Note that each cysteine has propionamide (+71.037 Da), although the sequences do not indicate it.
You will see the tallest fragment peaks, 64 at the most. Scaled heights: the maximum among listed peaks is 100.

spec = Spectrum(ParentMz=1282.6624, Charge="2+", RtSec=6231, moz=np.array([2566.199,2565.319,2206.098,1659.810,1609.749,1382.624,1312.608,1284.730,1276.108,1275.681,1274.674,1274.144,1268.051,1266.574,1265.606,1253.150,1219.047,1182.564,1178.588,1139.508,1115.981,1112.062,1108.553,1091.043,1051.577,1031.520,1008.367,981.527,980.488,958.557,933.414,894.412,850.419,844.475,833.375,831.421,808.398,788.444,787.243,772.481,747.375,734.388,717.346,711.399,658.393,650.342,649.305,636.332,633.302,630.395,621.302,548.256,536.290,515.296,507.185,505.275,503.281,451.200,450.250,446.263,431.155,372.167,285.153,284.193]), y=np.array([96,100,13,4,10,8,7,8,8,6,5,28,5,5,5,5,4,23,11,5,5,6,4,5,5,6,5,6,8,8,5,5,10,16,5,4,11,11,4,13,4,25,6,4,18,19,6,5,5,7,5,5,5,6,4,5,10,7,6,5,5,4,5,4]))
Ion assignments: 446.26 [y4] | 630.40 [a6] | 658.39 [b6] | 1031.52 [y9] | 1178.59 [y10] | 1265.61 [y11] | 1274.14 [precursor-NH3++]
Sequence: IFVQGIIWDINSFDQWGVELGK
Probability: 90%
Close rivals: nothing close
Molecular formula: C122H178N28O33
Calculated mass: 2563.3111 Da
Matched intensity: 12%
Bond coverage: 5 of 21
Protein's organism: Homo sapiens
Precursor neutral mass: 2563.310 Da
Residues whose order the peaks leave open: I1-I6, I7-N11, D14-V18, E19-K22
Apparently also in the isolation window: LCYVALDFEQEMATAASSSSLEK (2+), giving 451.20 [b3] | 650.34 [y6] | 980.49 [y10] | 1182.56 [y12]

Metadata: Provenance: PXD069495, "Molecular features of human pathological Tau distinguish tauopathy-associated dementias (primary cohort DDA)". Species of origin: Homo sapiens. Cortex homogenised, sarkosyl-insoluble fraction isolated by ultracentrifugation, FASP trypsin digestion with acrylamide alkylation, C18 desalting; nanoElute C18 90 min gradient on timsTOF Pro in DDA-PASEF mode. Experimental condition: material: cerebral cortex; clinical group: Alzheimer disease; extract: sarkosyl-insoluble fraction. Digestion enzyme: trypsin. Acquisition instrument: timsTOF Pro.